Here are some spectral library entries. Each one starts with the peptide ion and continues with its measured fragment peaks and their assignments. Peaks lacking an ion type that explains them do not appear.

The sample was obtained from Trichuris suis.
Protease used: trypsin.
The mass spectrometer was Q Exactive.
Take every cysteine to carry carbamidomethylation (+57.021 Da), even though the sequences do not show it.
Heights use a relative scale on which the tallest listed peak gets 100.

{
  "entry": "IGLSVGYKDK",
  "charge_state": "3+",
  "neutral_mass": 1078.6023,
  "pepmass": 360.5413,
  "data": {"84.081": [21, "Imm-K-NH3"], "86.097": [100, "Imm-L/I"], "129.102": [26, "y1-H2O"], "130.086": [4, "y1-NH3"], "136.076": [4, "Imm-Y"], "143.118": [32, "a2"], "147.113": [5, "y1"], "153.102": [1, "b2-H2O"], "171.113": [10, "b2"], "187.108": [3, "y3-NH3²⁺"], "240.134": [4, "internal GLS-H2O"], "244.129": [2, "y2-H2O"], "258.143": [5, "internal GLS"], "262.140": [4, "y2"], "292.167": [2, "internal YK"], "355.197": [2, "y6²⁺"], "390.234": [4, "y3"], "464.211": [3, "internal GYKD"], "553.298": [2, "y4"], "592.307": [2, "y5-H2O"], "610.320": [18, "y5"], "709.388": [6, "y6"], "796.424": [11, "y7"]}
}
Certainty: 99%

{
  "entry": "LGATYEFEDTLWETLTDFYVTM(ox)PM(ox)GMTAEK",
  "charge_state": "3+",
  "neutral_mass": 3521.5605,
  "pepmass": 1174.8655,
  "data": {"258.145": [9, "y2-H2O"], "325.187": [11, "b4-H2O"], "343.199": [9, "b4"], "347.193": [10, "y3"], "448.240": [21, "y4"], "579.280": [8, "y5"], "617.300": [10, "b6-H2O"], "635.306": [10, "b6"], "636.303": [19, "y6"], "782.376": [8, "b7"], "816.392": [63, "y8-CH4SO"], "880.390": [100, "y8"], "893.401": [9, "b8-H2O"], "911.414": [10, "b8"], "963.426": [16, "y9-CH4SO"], "1026.440": [10, "b9"], "1027.429": [23, "y9"], "1064.473": [37, "y10-CH4SO"], "1109.477": [18, "b10-H2O"], "1127.491": [14, "b10"], "1128.478": [43, "y10"], "1163.544": [22, "y11-CH4SO"], "1222.563": [26, "b11-H2O"], "1227.543": [20, "y11"], "1240.572": [25, "b11"], "1326.605": [15, "y12-CH4SO"], "1390.612": [13, "y12"], "1426.654": [12, "b12"], "1537.678": [8, "y13"], "1638.723": [9, "b14-H2O"]}
}
Certainty: 98%

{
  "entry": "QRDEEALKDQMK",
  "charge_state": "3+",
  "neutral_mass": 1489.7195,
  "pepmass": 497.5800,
  "data": {"104.053": [8, "Imm-M"], "129.102": [100, "y1-H2O"], "130.086": [32, "y1-NH3"], "147.113": [41, "y1"], "278.154": [4, "y2"], "388.201": [4, "y3-H2O"], "512.213": [5, "b4-NH3"], "521.241": [12, "y4"], "529.236": [9, "b4"], "543.268": [6, "b9²⁺"], "641.250": [5, "b5-NH3"], "649.337": [17, "y5"], "658.278": [21, "b5"], "712.291": [5, "b6-NH3"], "729.316": [17, "b6"], "762.417": [5, "y6"], "814.403": [7, "a7"], "842.402": [12, "b7"]}
}
Certainty: 99%

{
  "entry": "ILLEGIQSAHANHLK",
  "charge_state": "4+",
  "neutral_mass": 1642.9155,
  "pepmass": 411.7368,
  "data": {"129.102": [100, "y1-H2O"], "130.087": [25, "y1-NH3"], "147.113": [34, "y1"], "199.180": [51, "a2"], "227.176": [30, "b2"], "260.198": [14, "y2"], "300.155": [23, "internal LEG"], "323.146": [10, "internal HAN"], "360.203": [17, "y6²⁺"], "494.262": [12, "y4-NH3"], "494.754": [26, "y9-NH3²⁺"], "511.305": [9, "y4"], "565.309": [10, "y5-NH3"], "582.340": [16, "y5"], "719.390": [8, "y6"], "877.461": [9, "y8"]}
}
Certainty: 99%

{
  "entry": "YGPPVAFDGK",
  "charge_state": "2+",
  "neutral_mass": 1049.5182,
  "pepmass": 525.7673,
  "data": {"84.081": [18, "Imm-K-NH3"], "101.108": [3, "Imm-K"], "120.081": [8, "Imm-F"], "127.087": [28, "internal GP-CO"], "129.102": [25, "y1-H2O"], "130.086": [8, "y1-NH3"], "136.076": [100, "Imm-Y"], "147.113": [15, "y1"], "155.081": [18, "internal GP"], "167.118": [4, "internal PP-CO"], "169.134": [16, "internal PV-CO"], "186.123": [8, "y2-H2O"], "187.108": [3, "y2-NH3"], "193.097": [14, "a2"], "195.113": [3, "internal PP"], "197.129": [15, "internal PV"], "204.134": [65, "y2"], "221.092": [16, "b2"], "252.133": [3, "internal GPP"], "268.166": [12, "internal PVA"], "294.181": [10, "internal PPV"], "319.162": [13, "y3"], "365.220": [7, "internal PPVA"], "367.198": [38, "y7²⁺"], "415.237": [3, "internal PVAF"], "415.724": [60, "y8²⁺"], "466.230": [20, "y4"], "519.255": [4, "y5-H2O"], "530.261": [22, "internal PVAFD"], "537.267": [40, "y5"], "627.313": [33, "internal PPVAFD"], "636.336": [22, "y6"], "715.377": [7, "y7-H2O"], "733.388": [95, "y7"], "830.443": [14, "y8"], "887.461": [12, "y9"]}
}
Certainty: 99%

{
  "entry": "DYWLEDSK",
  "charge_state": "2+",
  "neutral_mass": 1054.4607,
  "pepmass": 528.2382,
  "data": {"84.045": [5, "Imm-E-H2O"], "84.081": [18, "Imm-K-NH3"], "86.097": [59, "Imm-L/I"], "88.040": [6, "a1"], "102.055": [3, "Imm-E"], "129.102": [24, "y1-H2O"], "130.087": [8, "y1-NH3"], "136.076": [38, "Imm-Y"], "147.113": [14, "y1"], "159.092": [79, "Imm-W"], "215.139": [3, "internal LE-CO"], "216.134": [6, "y2-H2O"], "234.145": [39, "y2"], "243.133": [4, "internal LE"], "251.103": [100, "a2"], "272.176": [14, "internal WL-CO"], "279.098": [5, "b2"], "300.171": [6, "internal WL"], "331.161": [3, "y3-H2O"], "349.171": [20, "y3"], "358.162": [3, "internal LED"], "380.680": [4, "y6-NH3²⁺"], "429.211": [3, "internal WLE"], "460.203": [12, "y4-H2O"], "478.215": [19, "y4"], "544.241": [3, "internal WLED"], "573.289": [3, "y5-H2O"], "591.299": [32, "y5"], "777.378": [24, "y6"]}
}
Certainty: 99%